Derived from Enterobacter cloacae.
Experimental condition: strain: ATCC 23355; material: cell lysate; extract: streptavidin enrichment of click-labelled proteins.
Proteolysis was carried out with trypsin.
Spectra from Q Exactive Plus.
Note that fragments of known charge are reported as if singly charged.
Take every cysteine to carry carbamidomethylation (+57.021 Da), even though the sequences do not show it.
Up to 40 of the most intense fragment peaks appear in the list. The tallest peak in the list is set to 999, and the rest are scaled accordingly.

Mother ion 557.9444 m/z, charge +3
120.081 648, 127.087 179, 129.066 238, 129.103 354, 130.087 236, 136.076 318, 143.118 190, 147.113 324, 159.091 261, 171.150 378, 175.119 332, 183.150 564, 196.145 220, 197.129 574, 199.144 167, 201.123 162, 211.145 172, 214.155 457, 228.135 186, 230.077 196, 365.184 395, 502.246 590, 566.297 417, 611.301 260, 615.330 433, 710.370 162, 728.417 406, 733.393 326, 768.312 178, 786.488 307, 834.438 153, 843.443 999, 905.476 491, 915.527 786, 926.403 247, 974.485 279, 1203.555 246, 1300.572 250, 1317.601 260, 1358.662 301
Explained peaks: {"y1-H2O": 129.103, "y1-NH3": 130.087, "y1": 147.113, "a2": 214.155, "LN internal": 228.135, "ND internal": 230.077, "y3": 365.184, "y4": 502.246, "b5-H2O": 566.297, "y5": 615.330, "y6": 728.417, "y7": 843.443, "b8-H2O": 926.403, "y8": 974.485, "y10": 1203.555, "y11-NH3": 1300.572, "y11": 1317.601}
Plausible peptides:
1. QILNDNMDILHSMK	confident
Molecular formula: C70H118N20O23S2
Calculated mass: 1670.8120 Da
Error: -0.4 ppm